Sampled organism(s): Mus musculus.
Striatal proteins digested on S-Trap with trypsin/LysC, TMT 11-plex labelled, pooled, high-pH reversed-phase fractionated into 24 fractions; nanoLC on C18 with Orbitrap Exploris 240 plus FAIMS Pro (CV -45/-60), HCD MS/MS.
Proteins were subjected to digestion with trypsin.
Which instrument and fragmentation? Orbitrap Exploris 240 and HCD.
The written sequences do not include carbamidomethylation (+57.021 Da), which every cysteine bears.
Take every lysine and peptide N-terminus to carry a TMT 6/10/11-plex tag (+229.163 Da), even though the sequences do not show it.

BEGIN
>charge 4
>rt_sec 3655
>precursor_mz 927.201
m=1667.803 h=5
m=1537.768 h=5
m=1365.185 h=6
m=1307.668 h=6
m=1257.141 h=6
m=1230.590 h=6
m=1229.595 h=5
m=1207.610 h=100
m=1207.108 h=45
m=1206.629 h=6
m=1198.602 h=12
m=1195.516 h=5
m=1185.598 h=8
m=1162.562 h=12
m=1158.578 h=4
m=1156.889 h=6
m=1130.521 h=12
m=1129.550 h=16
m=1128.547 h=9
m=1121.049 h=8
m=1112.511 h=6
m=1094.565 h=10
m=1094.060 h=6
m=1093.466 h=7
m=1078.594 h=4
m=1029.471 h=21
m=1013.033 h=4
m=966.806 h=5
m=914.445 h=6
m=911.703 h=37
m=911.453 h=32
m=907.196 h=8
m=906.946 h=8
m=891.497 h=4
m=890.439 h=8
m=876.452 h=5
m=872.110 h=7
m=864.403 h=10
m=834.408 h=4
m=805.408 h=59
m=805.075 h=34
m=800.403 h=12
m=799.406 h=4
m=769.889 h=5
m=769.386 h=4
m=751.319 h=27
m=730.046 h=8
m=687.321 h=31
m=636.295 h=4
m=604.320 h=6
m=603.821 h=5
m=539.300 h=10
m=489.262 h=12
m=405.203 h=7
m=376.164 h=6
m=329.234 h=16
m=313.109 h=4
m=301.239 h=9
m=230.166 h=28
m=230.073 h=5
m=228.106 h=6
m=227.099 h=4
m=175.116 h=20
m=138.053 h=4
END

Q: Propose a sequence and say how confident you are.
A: VCM(ox)DLNDTVPEYKETTEESVKETER 99%

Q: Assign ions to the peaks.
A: y16^2+ iso1 = 1207.610; y16^3+ iso1 = 805.408; y16^2+ = 1207.108; y16^3+ = 805.075; b4-64 = 687.321; cleaved tag = 230.166; b4 = 751.319; b7-64 = 1029.471; y1 = 175.116; b1 = 329.234; b5-64 = 800.403; b2 = 489.262; y16-17^2+ = 1198.602; b8-64 = 1130.521; b5 = 864.403; y14^2+ iso1 = 1094.565; y7^2+ = 539.300; a1 = 301.239; b7 = 1093.466; y3 = 405.203; y8 = 1206.629; y8^2+ iso1 = 604.320; b6-64 = 914.445; y14^2+ = 1094.060; y11^2+ iso1 = 769.889; y8^2+ = 603.821; y11 = 1537.768; int(PEYKE) = 876.452; b3 = 636.295; y5 = 891.497; y15^2+ = 1158.578; y11^2+ = 769.386